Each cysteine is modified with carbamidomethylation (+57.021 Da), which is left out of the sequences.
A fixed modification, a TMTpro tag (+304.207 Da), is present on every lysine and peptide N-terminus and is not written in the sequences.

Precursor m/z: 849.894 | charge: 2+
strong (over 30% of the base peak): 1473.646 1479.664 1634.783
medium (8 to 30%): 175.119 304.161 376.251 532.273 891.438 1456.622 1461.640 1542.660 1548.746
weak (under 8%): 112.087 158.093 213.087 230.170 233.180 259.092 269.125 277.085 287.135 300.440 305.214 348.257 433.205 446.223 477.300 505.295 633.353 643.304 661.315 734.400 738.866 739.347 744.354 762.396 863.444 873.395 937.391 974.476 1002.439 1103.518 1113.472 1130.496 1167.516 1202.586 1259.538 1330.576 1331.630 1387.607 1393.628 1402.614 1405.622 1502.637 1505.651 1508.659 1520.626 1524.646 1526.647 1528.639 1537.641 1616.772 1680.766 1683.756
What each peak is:
112.087  imm. R-NH3
158.093  y1-NH3
175.119  y1
287.135  y2-NH3
304.161  y2
305.214  cleaved tag
348.257  a1
376.251  b1
433.205  y3
477.300  a2
505.295  b2
532.273  y4
633.353  b3
643.304  y5-H2O
661.315  y5
734.400  a4
744.354  y6-CH4SO
762.396  b4
863.444  a5
873.395  y7-CH4SO
891.438  b5
937.391  y7
974.476  b6-CH4SO
1002.439  y8-CH4SO
1103.518  b7-CH4SO
1130.496  y9-CH4SO
1167.516  b7
1202.586  b8-CH4SO
1259.538  y10-CH4SO
1331.630  b9-CH4SO
What it could be:
- AEQEEM[Oxidation]EVEER: 0.99
Formula: C62[13C]7H112N16[15N]2O29S
Theoretical neutral mass: 1697.7739 Da
Matched intensity: 28%
Cleavages seen: 10 of 10
Protein match: Phosphatidylinositol 5-phosphate 4-kinase type-2 beta (PIP4K2B, P78356)
Position in protein: 291-301
Organism: Homo sapiens
Measured neutral mass: 1697.773 Da
Order not shown by the fragments: none

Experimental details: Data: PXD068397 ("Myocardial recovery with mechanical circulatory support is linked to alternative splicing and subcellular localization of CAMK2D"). The analysed material came from Homo sapiens. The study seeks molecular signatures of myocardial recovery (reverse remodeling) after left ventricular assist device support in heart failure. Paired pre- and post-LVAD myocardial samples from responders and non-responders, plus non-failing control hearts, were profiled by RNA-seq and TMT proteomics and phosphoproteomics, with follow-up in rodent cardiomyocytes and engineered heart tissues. Proteolysis: trypsin. The mass spectrometer used for acquisition was Q Exactive HF-X. Multiply charged fragments may be listed at their singly charged m/z, since the data were charge-deconvoluted.